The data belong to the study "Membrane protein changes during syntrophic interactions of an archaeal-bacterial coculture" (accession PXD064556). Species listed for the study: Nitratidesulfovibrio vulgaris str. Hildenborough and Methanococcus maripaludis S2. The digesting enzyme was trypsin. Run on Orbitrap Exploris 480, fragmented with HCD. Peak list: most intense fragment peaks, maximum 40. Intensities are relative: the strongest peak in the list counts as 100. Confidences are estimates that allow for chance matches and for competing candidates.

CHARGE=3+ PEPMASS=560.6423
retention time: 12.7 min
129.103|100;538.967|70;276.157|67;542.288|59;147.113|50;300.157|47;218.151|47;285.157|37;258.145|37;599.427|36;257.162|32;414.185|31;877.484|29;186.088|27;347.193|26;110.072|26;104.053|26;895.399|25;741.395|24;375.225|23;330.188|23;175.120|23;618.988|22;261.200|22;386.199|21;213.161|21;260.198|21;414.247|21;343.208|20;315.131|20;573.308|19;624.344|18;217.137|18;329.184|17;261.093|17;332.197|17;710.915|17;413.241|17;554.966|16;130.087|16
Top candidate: MEYKVEDVSPVKKK
How sure: 0.90
Other contenders: -
Chemical formula: C75H126N18O23S
Theoretical neutral mass: 1678.8964 Da
Precursor mass error: +5.2 ppm
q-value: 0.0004
Species: Nitratidesulfovibrio vulgaris
Measured neutral mass: 1678.905 Da
Stretches of unproven order: M1-E2, Y3-D7, V8-S9, P10-K13
Identified fragments: 104.05 (imm. M), 129.10 (y1-H2O+), 130.09 (y1-NH3+), 147.11 (y1+), 261.09 (b2+), 554.97 (p-NH3+++), 599.43 (y5+), 895.40 (b7+)